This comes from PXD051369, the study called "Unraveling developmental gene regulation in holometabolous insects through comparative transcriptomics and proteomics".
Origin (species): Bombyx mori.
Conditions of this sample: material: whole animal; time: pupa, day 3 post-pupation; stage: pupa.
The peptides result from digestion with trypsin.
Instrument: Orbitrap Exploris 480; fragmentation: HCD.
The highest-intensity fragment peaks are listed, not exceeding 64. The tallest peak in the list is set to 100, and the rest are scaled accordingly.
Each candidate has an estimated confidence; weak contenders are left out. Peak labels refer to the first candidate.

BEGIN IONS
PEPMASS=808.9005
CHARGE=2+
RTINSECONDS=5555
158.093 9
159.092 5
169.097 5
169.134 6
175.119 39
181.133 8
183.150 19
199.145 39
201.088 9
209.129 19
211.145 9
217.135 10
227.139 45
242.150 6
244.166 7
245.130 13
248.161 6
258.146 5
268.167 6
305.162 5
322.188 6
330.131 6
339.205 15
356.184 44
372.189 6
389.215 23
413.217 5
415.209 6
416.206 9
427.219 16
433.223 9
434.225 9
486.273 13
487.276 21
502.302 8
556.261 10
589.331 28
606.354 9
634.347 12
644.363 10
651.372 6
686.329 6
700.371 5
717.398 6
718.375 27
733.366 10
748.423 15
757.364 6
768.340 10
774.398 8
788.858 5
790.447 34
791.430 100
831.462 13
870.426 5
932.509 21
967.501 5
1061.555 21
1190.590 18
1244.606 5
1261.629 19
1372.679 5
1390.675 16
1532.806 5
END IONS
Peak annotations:
199.15  a2
201.09  internal AE
209.13  b2-H2O
227.14  b2
258.15  y2-NH3
330.13  internal EAE
356.18  b3
372.19  y3-NH3
389.22  y3
427.22  b4
502.30  y4
556.26  b5
589.33  y5
700.37  y6-H2O
718.38  y6
768.34  b7-H2O
831.46  y7
932.51  y8
1061.56  y9
1190.59  y10
1244.61  y11-NH3
1261.63  y11
1372.68  y12-H2O
1390.68  y12
Peptide candidates:
1. (ac)-LAEAEETIESLNQK, 0.85
Mods: acetylation on the N-terminus; Molecular formula: C68H113N17O28; Calculated monoisotopic mass: 1615.7941 Da; Error: -4.7 ppm; Matched intensity: 46%; Bond coverage: 10 of 13; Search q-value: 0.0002; Precursor neutral mass: 1615.786 Da; Residues the ladder does not order: L1-A2, N12-K14